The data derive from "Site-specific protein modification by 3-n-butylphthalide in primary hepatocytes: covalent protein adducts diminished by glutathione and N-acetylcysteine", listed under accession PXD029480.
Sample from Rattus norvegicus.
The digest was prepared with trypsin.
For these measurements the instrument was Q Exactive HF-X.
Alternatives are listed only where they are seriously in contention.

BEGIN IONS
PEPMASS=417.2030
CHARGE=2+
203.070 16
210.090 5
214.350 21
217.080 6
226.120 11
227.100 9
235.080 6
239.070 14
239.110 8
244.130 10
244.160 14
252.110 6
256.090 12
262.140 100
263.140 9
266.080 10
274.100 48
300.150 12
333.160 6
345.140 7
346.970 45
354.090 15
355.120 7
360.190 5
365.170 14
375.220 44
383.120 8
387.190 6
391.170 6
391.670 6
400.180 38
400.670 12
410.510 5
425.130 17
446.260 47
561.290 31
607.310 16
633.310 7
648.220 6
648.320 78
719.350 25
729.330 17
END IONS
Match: NASDALDK
Probability: 0.99
Chemical formula: C33H56N10O15
Theoretical neutral mass: 832.3927 Da
Precursor mass error: -1.5 ppm
Intensity explained: 46%
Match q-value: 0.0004
Residues whose order the peaks leave open: D7-K8
Annotated peaks:
y2: 262.14
y3: 375.22
y4: 446.26
y5: 561.29
y6: 648.32
y7: 719.35
y2-H2O: 244.13
b3-NH3: 256.09
internal ASDA: 345.14
internal SDAL: 387.19